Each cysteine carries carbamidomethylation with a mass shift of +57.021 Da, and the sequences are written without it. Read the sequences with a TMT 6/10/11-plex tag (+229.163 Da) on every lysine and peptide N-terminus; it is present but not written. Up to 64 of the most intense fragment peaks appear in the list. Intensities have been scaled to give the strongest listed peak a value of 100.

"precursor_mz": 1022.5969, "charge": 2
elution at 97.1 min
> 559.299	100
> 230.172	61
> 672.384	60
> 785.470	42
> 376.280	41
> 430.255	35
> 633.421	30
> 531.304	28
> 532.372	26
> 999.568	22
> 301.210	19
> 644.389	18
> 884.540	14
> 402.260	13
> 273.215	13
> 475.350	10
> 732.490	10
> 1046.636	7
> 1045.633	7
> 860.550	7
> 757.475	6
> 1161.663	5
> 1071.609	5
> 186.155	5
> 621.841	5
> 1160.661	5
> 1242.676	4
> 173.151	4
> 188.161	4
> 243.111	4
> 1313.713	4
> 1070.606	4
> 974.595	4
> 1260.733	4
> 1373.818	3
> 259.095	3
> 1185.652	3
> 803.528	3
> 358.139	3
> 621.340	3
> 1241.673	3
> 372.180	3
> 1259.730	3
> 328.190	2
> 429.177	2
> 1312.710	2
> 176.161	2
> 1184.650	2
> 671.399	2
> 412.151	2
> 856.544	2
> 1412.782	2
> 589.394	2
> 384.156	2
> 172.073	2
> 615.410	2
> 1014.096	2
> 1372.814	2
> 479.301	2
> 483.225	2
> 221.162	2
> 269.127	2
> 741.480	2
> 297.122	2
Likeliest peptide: AEEILVDANGAVTGVK (confidence 0.99)
Molecular formula: C84[13C]8H156N20[15N]2O29 | Calculated monoisotopic mass: 2043.1618 Da | Intensity explained: 92% | Protein: Urocanate reductase (Dhaf_4309, B8FUP4) | Residues: 195-210 | Protein's organism: Desulfitobacterium hafniense | Observed mass: 2043.179 Da
Explained peaks: y1 376.280, y2 475.350, y3 532.372, y4 633.421, y5 732.490, y6 803.528, y7 860.550, y8 974.595, y9 1045.633, y10 1160.661, y11 1259.730, y12 1372.814, b1 301.210, b2 430.255, b3 559.299, b4 672.384, b5 785.470, b6 884.540, b7 999.568, b8 1070.606, b9 1184.650, b10 1241.673, b11 1312.710, y4-H2O 615.410, a1 273.215, a2 402.260, a3 531.304, a4 644.389, a5 757.475, a6 856.544, prec-NH3²⁺ 1014.096, NG internal 172.073, ANG internal 243.111, EE internal 259.095, LVD internal 328.190, DANG internal 358.139, EEI internal 372.180, cleaved tag 230.172, y9 M+1 1046.636, b8 M+1 1071.609, y10 M+1 1161.663, b9 M+1 1185.652, b10 M+1 1242.676, y11 M+1 1260.733

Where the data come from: Sample from Desulfitobacterium hafniense DCB-2. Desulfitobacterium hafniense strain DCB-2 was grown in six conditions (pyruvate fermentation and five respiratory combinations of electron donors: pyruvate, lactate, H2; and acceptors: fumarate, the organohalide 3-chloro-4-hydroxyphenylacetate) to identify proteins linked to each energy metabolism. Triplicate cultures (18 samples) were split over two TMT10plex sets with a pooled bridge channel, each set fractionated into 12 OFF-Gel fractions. Experimental condition: strain: DCB-2; material: cells; extract: OFF-Gel peptide fraction; fraction: 01. Protein cleavage by trypsin. Mass spectrometer Orbitrap Fusion Lumos, fragmentation HCD.